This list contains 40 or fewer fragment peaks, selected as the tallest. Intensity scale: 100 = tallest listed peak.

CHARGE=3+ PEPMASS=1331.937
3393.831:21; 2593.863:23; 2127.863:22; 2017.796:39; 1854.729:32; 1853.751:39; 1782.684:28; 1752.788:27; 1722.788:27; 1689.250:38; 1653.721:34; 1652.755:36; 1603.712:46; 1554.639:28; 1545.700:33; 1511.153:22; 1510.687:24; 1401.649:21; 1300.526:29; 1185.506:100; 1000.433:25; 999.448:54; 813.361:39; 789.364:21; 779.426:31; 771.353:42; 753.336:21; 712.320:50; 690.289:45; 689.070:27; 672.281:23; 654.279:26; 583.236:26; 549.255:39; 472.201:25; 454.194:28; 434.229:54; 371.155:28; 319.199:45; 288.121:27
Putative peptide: GETTTEAVDAATAEKVFKQYAN(-17.03)DNGVDGEWTYDDATK
Conf.: outside chance
Runners-up: GETTTEAVDAATAEKVFKQYANDN(-17.03)GVDGEWTYDDATK [outside chance]
The peaks do not settle the modification site.
Precursor neutral mass: 3992.789 Da
Fragment ions for the first candidate:
3393.831:21 (?); 2593.863:23 (?); 2127.863:22 (y19-17); 2017.796:39 (?); 1854.729:32 (?); 1853.751:39 (y17); 1782.684:28 (y16); 1752.788:27 (y32^2+); 1722.788:27 (?); 1689.250:38 (?); 1653.721:34 (?); 1652.755:36 (y30^2+); 1603.712:46 (?); 1554.639:28 (?); 1545.700:33 (y28^2+); 1511.153:22 (?); 1510.687:24 (?); 1401.649:21 (?); 1300.526:29 (y11); 1185.506:100 (y10); 1000.433:25 (?); 999.448:54 (y8); 813.361:39 (y7); 789.364:21 (b8); 779.426:31 (?); 771.353:42 (b8-18); 753.336:21 (?); 712.320:50 (y6); 690.289:45 (b7); 689.070:27 (?); 672.281:23 (b7-18); 654.279:26 (?); 583.236:26 (?); 549.255:39 (y5); 472.201:25 (b5-18); 454.194:28 (?); 434.229:54 (y4); 371.155:28 (b4-18); 319.199:45 (y3); 288.121:27 (b3)

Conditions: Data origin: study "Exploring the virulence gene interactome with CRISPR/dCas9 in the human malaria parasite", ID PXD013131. The sample was prepared from Plasmodium falciparum 3D7. The sample: strain: 3D7. Digestion was done with trypsin. The fragmentation method was HCD, and the measurements were made on Q Exactive HF-X.